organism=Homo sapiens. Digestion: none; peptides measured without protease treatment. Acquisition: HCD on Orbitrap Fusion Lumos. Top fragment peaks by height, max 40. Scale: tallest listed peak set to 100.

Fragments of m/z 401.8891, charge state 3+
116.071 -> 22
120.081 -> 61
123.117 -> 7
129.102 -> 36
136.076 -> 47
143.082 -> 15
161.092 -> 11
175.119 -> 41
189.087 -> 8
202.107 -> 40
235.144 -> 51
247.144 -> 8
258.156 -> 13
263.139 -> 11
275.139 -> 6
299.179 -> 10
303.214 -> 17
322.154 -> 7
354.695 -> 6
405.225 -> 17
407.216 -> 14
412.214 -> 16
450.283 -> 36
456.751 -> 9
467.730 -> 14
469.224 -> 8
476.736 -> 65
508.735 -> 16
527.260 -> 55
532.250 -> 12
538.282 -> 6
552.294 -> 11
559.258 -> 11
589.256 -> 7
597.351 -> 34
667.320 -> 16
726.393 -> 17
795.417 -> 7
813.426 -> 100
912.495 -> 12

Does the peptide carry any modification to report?
The answer is no.

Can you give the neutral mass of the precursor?
The expression (m/z − 1.00728) × 3 evaluates to 1202.645 Da.

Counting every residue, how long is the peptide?
9 residues in total.

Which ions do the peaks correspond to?
ion	m/z
y1	175.119
y2	303.214
y3	450.283
y4	597.351
y4++	299.179
y5	726.393
y6	813.426
y6++	407.216
y7	912.495
y7++	456.751
y8++	538.282
y5-H2O++	354.695
y6-H2O	795.417
b2-NH3	275.139
int(YV-CO)	235.144
int(YV)	263.139
immonium F	120.081
immonium Y	136.076

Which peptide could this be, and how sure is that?
KYVSEFFKR
Estimated probability: 0.99

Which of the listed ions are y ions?
y1, y2, y3, y4, y5, y6, y7 and y8.

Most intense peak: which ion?
The ion observed at m/z 813.426 is y6. It represents the last 6 residues (SEFFKR), charge 1+.

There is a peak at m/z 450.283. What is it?
That's y3 at m/z 450.283, in other words the last 3 residues (FKR), charge 1+.